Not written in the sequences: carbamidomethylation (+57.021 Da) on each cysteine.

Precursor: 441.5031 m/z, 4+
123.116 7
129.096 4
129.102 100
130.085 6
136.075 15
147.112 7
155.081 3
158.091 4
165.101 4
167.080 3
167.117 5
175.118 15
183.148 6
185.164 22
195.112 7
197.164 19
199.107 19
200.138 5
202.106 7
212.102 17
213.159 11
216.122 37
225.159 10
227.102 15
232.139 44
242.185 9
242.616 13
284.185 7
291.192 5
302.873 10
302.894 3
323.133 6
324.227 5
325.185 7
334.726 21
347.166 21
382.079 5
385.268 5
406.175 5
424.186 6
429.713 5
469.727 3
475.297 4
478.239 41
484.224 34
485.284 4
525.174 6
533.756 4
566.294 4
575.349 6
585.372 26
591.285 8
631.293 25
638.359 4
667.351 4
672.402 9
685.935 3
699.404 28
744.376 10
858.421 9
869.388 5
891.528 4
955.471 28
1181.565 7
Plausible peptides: {"KIVIKPEPNLFHDGR": "secure"}
Elemental formula: C81H131N23O21; Monoisotopic mass: 1761.9890 Da; Precursor mass error: -3.2 ppm; Intensity explained: 38%; Bonds covered: 10 of 14; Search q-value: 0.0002; Protein: Laminin subunit alpha-2 (Lama2, Q60675); Location: 2604-2618; Taxon: Mus musculus; Observed mass: 1761.983 Da
Marked peaks: 158.091 = y1-NH3 | 175.118 = y1 | 225.159 = b2-NH3 | 232.139 = y2 | 242.185 = b2 | 242.616 = y4^2+ | 324.227 = b3-NH3 | 325.185 = internal PNL | 347.166 = y3 | 429.713 = y7^2+ | 469.727 = y8-NH3^2+ | 478.239 = y8^2+ | 484.224 = y4 | 533.756 = y9-H2O^2+ | 591.285 = y10^2+ | 631.293 = y5 | 744.376 = y6 | 858.421 = y7 | 955.471 = y8 | 1181.565 = y10

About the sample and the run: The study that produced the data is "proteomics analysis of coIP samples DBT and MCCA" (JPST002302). This sample is of Mus musculus origin. Sample conditions: genotype: wild type; treatment: anti-DBT antibody pull-down. Cleaved with trypsin. Fragmentation by HCD; spectra measured on Q Exactive.